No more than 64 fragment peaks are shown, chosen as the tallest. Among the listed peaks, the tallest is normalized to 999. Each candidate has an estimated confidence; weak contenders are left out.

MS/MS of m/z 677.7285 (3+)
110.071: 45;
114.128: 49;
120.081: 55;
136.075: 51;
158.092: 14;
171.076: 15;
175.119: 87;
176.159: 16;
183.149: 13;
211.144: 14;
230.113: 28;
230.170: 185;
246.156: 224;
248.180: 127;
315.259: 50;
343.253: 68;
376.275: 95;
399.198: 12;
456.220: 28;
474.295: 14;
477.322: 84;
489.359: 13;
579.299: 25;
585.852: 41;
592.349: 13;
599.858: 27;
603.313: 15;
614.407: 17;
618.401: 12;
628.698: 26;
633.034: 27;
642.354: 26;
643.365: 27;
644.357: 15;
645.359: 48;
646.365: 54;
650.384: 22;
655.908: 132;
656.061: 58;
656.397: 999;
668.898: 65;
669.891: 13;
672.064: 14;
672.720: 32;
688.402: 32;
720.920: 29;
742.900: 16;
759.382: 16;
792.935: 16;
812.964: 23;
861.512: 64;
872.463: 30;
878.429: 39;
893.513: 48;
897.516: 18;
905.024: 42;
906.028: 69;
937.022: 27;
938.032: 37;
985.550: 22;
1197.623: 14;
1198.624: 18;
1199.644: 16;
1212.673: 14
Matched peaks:
y1 +R: 175.119
y2 +A: 246.156
y9 2+: 599.858
y11 2+ +LE: 720.920
b1 +[TMT6plex]-L: 343.253
b8 2+: 688.402
b12 2+: 893.513
y1-NH3: 158.092
b6-CH4SO: 897.516
a1: 315.259
p-CH4SO 3+: 656.397
whole tag: 230.170
Putative peptide: [TMT6plex]-LM[Oxidation]TLEQGK[TMT6plex]PLAEAR - high, 90%
Mods: a TMT 6/10/11-plex tag on the N-terminus, oxidation on M2 and a TMT 6/10/11-plex tag on K8; Formula: C83[13C]8H157N21[15N]2O26S; Mass error: +1.8 ppm; Explained intensity: 50%; Observed mass: 2030.164 Da

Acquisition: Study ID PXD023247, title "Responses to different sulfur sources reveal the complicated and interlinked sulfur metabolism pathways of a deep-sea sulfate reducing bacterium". Origin (species): Oceanidesulfovibrio marinus. Proteolysis: trypsin. MS/MS on Q Exactive Plus, fragmentation by HCD.